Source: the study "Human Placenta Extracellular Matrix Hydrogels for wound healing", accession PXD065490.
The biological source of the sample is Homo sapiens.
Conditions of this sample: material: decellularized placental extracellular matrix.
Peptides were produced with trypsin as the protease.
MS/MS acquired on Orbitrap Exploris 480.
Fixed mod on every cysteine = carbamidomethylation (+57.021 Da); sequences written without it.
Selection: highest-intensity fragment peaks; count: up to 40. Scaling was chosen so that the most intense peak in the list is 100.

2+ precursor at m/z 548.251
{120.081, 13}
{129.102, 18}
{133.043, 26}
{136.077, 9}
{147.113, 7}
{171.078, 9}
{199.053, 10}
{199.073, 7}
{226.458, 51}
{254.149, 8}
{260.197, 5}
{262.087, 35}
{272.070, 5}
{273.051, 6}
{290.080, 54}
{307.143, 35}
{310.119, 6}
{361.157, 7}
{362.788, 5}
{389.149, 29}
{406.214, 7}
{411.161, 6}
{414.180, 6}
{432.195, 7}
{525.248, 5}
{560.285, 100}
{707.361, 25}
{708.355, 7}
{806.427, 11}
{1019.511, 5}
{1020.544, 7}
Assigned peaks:
* 120.08 = immonium F
* 129.10 = y1-H2O
* 133.04 = a1
* 147.11 = y1
* 254.15 = internal PGV
* 262.09 = a2
* 272.07 = b2-H2O
* 290.08 = b2
* 307.14 = y2
* 361.16 = a3
* 389.15 = b3
* 406.21 = y3
* 414.18 = internal PGVC
* 560.29 = y5
* 707.36 = y6
* 806.43 = y7
Assignment: CEVFPGVCK, 0.99
Mods: only the fixed ones | Elemental formula: C47H74N12O14S2 | Calculated monoisotopic mass: 1094.4889 Da | Bond coverage: 6 of 8 | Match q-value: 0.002 | Protein: Fibrillin-1 (FBN1, P35555) | Location: 914-922 | Termini: one end was not made by the enzyme | Order not fixed by the main ion series: C1-E2, P5-G6